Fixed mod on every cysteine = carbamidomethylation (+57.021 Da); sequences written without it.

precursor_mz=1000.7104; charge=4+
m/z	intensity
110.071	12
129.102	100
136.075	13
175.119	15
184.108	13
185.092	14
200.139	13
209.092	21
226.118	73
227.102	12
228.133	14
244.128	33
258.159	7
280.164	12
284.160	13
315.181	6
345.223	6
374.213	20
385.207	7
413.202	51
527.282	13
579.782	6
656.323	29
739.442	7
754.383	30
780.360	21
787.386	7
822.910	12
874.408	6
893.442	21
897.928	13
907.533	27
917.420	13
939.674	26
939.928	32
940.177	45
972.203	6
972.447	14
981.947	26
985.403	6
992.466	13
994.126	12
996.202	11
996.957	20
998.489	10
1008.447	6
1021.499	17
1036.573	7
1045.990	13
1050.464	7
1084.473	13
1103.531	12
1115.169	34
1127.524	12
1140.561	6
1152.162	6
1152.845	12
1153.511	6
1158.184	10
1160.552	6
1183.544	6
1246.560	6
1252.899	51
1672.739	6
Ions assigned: 175.119 y1+; 374.213 y3+; 780.360 y7+; 893.442 y8+; 1021.499 y9+; 579.782 y10++; 917.420 y17++; 981.947 y18++; 1045.990 y19++; 1115.169 y29+++; 1158.184 y30+++; 939.674 y33++++; 244.128 b2+; 527.282 b5+; 656.323 b6+; 1140.561 y10-H2O+; 226.118 b2-H2O+; 227.102 b2-NH3+; 996.202 precursor-NH3++++; 284.160 int(PSV); 413.202 int(PSVE); 110.071 imm H; 136.075 imm Y; 939.928 y33++++ isotope; 940.177 y33++++ 2nd isotope
Best candidate: DKPSVEPVEEYDYEDLKESSNSVSNHQLSGFDQAR with an M+1 precursor, probability 90%
PTMs: none
Chemical formula: C170H256N46O66
Calculated monoisotopic mass: 3997.8090 Da
Explained intensity: 51%
Source protein: HBS1-like protein (HBS1L, Q9Y450)
Location: 46-80
Observed mass: 3998.812 Da (M+1 peak)
Residues whose order the peaks leave open: D1-K2, P3-V5, P7-L16, S19-N25, S29-D32, Q33-A34

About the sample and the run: Organism: Homo sapiens. Sample conditions: method: strong cation exchange fractionation; extract: strong cation exchange peptide fraction; fraction: SCX fraction 4. enzyme=trypsin. Tandem mass spectra were obtained by HCD.